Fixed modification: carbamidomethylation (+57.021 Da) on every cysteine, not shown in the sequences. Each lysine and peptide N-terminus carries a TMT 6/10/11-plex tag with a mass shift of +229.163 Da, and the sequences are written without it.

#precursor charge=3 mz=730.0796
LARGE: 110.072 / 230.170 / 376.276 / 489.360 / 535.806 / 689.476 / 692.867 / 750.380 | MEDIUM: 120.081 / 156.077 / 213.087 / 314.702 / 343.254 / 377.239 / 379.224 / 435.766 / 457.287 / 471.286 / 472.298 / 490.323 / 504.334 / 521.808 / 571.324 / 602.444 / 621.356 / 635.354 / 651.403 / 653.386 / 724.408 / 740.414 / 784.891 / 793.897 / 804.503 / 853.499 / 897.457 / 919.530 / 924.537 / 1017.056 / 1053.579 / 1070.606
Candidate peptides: {"IERELAEAQDDSILK": "99%"}
PTMs: only the fixed ones | Formula: C89[13C]8H164N22[15N]2O32 | Theoretical neutral mass: 2187.2153 Da | Precursor error: +0.8 ppm | Intensity explained: 77% | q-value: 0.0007 | Protein match: ATP synthase F(0) complex subunit e, mitochondrial (Atp5me, Q06185) | Position in protein: 57-71 | Taxon: Mus musculus | Stretches of unproven order: none
Fragment annotation: 230.170: cleaved tag | 314.702: b3(2+) | 343.254: b1 | 376.276: y1 | 379.224: b4(2+) | 435.766: b5(2+) | 471.286: b6(2+) | 472.298: b2 | 489.360: y2 | 535.806: b7(2+) | 571.324: b8(2+) | 602.444: y3 | 635.354: b9(2+) | 689.476: y4 | 692.867: b10(2+) | 724.408: prec-NH3(3+) | 740.414: b4-NH3 | 750.380: b11(2+) | 784.891: b12-H2O(2+) | 793.897: b12(2+) | 804.503: y5 | 853.499: b5-NH3 | 919.530: y6 | 924.537: b6-NH3 | 1053.579: b7-NH3 | 1070.606: b7

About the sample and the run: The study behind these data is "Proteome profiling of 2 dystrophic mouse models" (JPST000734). The sample is from Mus musculus. Conditions of this sample: strain: C57BL/6 background; material: tibialis anterior muscle; health: mixed: healthy and Duchenne muscular dystrophy models; time: 16 weeks of age; multiplexed genotypes: wild type, mdx, mdx52 (3 mice each); fraction: IEF fraction 28. Cleaved with trypsin. Setup: Q Exactive, HCD.